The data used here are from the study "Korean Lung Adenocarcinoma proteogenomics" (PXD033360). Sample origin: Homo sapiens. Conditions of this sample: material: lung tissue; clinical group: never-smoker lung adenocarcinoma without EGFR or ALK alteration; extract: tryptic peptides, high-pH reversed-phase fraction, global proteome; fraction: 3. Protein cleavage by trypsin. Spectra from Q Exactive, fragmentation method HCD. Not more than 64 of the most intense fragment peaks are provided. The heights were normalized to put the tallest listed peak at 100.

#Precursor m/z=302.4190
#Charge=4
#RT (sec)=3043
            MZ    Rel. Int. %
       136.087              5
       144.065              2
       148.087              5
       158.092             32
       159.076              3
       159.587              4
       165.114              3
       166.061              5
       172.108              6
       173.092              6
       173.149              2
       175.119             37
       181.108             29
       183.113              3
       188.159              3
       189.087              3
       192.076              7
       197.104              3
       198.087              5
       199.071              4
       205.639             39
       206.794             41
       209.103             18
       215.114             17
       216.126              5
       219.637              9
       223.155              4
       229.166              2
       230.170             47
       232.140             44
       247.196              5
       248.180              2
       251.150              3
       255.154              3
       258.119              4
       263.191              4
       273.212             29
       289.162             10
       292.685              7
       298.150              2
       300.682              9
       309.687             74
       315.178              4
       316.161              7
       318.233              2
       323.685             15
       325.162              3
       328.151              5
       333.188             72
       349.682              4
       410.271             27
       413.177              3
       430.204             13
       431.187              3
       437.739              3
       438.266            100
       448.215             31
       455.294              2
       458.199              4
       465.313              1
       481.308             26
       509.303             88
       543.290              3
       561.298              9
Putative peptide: (tmt)-AHAHLDTGR 99%
Error: +0.1 ppm; Cleavages seen: 7 of 8; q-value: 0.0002; Measured neutral mass: 1205.647 Da; Order not fixed by the main ion series: A1-H2
Peaks accounted for:
- y1, 175.119
- y2, 232.140
- y3, 333.188
- y4, 448.215
- y5, 561.298
- y6++, 349.682
- b2, 438.266
- b2++, 219.637
- b3, 509.303
- b3++, 255.154
- b4++, 323.685
- b4+++, 216.126
- b6++, 437.739
- y1-NH3, 158.092
- y2-NH3, 215.114
- y3-H2O, 315.178
- y3-NH3, 316.161
- y4-H2O, 430.204
- y4-NH3, 431.187
- y5-H2O, 543.290
- a1, 273.212
- a2, 410.271
- a3, 481.308
- int. TG, 159.076
- int. HA-CO, 181.108
- int. HA, 209.103
- int. HL-CO, 223.155
- int. HL, 251.150
- tag ion, 230.170